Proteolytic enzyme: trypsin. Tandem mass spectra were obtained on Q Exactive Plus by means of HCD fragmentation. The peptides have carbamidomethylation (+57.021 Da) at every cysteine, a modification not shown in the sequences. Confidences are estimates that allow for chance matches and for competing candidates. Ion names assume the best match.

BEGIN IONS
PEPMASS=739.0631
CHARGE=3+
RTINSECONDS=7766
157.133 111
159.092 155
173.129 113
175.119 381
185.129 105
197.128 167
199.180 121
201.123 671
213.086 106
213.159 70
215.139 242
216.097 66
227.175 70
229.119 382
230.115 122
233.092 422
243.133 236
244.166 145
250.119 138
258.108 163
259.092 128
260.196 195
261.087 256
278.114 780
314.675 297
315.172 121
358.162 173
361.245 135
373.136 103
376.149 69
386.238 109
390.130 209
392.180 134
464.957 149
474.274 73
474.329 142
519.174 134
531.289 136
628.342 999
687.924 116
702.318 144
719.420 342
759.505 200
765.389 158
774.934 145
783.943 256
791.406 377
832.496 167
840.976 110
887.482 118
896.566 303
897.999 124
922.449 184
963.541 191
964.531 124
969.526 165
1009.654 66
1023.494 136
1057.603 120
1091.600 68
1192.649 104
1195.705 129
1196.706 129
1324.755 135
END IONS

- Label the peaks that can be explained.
  y2 260.196; y3 361.245; y4 474.329; y7 759.505; y8 896.566; y11 1195.705; y12 1324.755; y13²⁺ 719.420; y14²⁺ 783.943; y16²⁺ 897.999; y17²⁺ 969.526; b2 278.114; y14-H2O²⁺ 774.934; b2-NH3 261.087; b4-NH3 519.174; a2 250.119; int(DLE) 358.162; int(NE[+14.0157]D) 373.136; y11 13C 1196.706

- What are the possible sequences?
  * YNE[+14.0157]DLELEDAIHTAILTLK | 85%

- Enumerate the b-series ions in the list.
  b2.